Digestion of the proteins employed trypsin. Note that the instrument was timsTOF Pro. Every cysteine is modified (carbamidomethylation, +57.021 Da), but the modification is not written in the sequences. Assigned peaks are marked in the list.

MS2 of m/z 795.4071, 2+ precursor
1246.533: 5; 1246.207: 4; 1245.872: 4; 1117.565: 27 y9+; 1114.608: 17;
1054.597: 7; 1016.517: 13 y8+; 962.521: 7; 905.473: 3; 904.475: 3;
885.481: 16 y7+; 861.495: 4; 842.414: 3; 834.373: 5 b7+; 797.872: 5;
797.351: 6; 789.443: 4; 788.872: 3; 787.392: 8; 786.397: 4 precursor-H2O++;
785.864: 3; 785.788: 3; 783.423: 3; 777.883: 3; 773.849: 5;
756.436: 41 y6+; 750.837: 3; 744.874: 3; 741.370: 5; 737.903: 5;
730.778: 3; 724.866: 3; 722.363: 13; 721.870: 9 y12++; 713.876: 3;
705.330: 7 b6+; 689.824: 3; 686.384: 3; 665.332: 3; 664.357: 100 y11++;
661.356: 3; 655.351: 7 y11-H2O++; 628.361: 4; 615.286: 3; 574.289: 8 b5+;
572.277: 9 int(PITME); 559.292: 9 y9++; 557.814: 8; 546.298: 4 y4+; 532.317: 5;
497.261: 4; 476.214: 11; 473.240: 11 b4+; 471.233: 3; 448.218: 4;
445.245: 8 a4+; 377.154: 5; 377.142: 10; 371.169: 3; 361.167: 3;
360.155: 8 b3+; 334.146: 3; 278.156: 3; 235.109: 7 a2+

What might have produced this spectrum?
FDPITMEPIRNEK, near certain

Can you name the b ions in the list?
b3, b4, b5, b6 and b7.

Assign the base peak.
m/z 664.357 is labelled y11++, which refers to the last 11 residues (PITMEPIRNEK), charge 2+.